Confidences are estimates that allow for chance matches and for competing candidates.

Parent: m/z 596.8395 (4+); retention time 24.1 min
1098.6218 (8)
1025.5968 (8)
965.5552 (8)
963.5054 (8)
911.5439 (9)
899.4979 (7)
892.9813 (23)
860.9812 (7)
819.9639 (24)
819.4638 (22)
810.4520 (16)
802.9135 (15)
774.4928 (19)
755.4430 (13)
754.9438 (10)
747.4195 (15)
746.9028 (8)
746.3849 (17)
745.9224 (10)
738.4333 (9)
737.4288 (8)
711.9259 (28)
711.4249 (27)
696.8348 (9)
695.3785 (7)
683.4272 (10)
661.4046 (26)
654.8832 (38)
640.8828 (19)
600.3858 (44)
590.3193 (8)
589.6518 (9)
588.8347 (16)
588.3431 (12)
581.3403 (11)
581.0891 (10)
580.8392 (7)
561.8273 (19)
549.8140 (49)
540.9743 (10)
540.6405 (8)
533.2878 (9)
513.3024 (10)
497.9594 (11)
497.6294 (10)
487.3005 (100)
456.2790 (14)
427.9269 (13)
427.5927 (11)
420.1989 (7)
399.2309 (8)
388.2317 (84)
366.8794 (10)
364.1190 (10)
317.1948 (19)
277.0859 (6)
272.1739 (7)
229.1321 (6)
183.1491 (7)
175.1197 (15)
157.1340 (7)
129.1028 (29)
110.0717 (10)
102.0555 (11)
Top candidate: KVNIVVHGHNPLLSEM[Oxidation]IVAAAR (99%)
Calculated mass: 2383.3158 Da; Precursor mass error: +5.5 ppm; Matched intensity: 62%; Residues whose order the peaks leave open: K1-N10
Matched peaks: {"102.0555": "Imm-E", "110.0717": "Imm-H", "175.1197": "y1", "229.1321": "y2-NH3", "277.0859": "int. EM[Oxidation]", "317.1948": "y3", "364.1190": "int. SEM[Oxidation]", "366.8794": "b10+++", "388.2317": "y4", "399.2309": "b11+++", "487.3005": "y5", "549.8140": "b10++", "580.8392": "prec-CH4SO++++", "581.0891": "prec-CH4SO++++ iso1", "581.3403": "prec-CH4SO++++ iso2", "600.3858": "y6", "654.8832": "b12++", "683.4272": "y7-CH4SO", "711.4249": "b13++", "711.9259": "b13++ iso1", "747.4195": "y7", "754.9438": "b14++", "755.4430": "b14++ iso1", "810.4520": "b15-H2O++", "819.4638": "b15++", "819.9639": "b15++ iso1", "892.9813": "b16++", "899.4979": "y9-CH4SO", "963.5054": "y9", "1098.6218": "b10"}

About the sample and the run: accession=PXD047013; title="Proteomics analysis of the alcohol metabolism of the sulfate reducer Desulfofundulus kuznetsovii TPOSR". In terms of species, the sample is from Desulfofundulus sp. TPOSR. Sample details: strain: TPOSR (DSM 110707); genome: GCF_011393055.1; material: cells; treatment: lactate (20 mM) as electron donor; time: mid-exponential phase. The peptides come from proteins digested with trypsin. The instrument was Orbitrap Exploris 480, and the fragmentation method was HCD.